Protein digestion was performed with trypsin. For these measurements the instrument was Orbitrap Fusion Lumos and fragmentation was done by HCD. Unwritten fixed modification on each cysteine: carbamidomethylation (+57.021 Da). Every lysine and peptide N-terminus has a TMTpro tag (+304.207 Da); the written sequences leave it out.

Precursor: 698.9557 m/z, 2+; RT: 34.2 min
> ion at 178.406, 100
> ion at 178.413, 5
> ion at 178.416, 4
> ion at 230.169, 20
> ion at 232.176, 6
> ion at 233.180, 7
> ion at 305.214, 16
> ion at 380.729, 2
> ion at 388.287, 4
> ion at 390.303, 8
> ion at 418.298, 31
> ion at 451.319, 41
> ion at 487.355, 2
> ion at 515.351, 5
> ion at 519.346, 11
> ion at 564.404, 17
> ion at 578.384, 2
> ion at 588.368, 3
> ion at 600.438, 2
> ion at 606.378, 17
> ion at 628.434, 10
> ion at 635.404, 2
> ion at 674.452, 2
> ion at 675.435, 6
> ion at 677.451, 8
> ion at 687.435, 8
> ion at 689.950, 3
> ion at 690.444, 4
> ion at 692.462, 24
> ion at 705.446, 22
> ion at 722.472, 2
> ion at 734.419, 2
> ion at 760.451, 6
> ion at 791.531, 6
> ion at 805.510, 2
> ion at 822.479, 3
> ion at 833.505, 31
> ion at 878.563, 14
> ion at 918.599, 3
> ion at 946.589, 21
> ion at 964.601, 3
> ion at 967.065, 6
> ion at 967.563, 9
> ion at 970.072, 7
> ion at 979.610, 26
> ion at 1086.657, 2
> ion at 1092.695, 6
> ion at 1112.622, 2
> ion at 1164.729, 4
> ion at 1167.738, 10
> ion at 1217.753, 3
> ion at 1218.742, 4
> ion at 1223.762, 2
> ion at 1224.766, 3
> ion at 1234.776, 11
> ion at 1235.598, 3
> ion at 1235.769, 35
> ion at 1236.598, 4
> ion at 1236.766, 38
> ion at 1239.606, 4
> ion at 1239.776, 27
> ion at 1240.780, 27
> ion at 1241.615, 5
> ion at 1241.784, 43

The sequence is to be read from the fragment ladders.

With m/z 698.9557 and charge 2+, the precursor has a neutral mass of 1395.897 Da.

y ladder from the C-terminus, baseline water + proton = 19.018:
y1 451.319: +432.301 = K(+304.21)
y2 564.404: +113.085 = L/I
y3 692.462: +128.058 = Q
y4 791.531: +99.069 = V
y5 878.563: +87.032 = S
y6 979.610: +101.047 = T
MH+ - last y ion: 417.29 = L/I with the terminal +304.21

From a start of one proton (1.007), the b ions read from the N-terminal end:
b1 418.298: +417.291 = L/I with the terminal +304.21
b2 519.346: +101.048 = T
b3 606.378: +87.032 = S
b4 705.446: +99.068 = V
b5 833.505: +128.059 = Q
b6 946.589: +113.084 = L/I
From the final b ion to the whole peptide (MH+ minus water): 432.30 = K(+304.21)

The spectrum is assigned to LTSVQIK, calculated mass 1395.895 Da. The ladders do not distinguish L from I.

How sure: 99%
Assigned peaks: 305.214 [tag ion]; 390.303 [a1]; 418.298 [b1]; 451.319 [y1]; 519.346 [b2]; 564.404 [y2]; 578.384 [a3]; 588.368 [b3-H2O]; 606.378 [b3]; 674.452 [y3-H2O]; 675.435 [y3-NH3]; 677.451 [a4]; 687.435 [b4-H2O]; 689.950 [precursor-H2O++]; 690.444 [precursor-NH3++]; 692.462 [y3]; 705.446 [b4]; 791.531 [y4]; 805.510 [a5]; 833.505 [b5]; 878.563 [y5]; 918.599 [a6]; 946.589 [b6]; 979.610 [y6]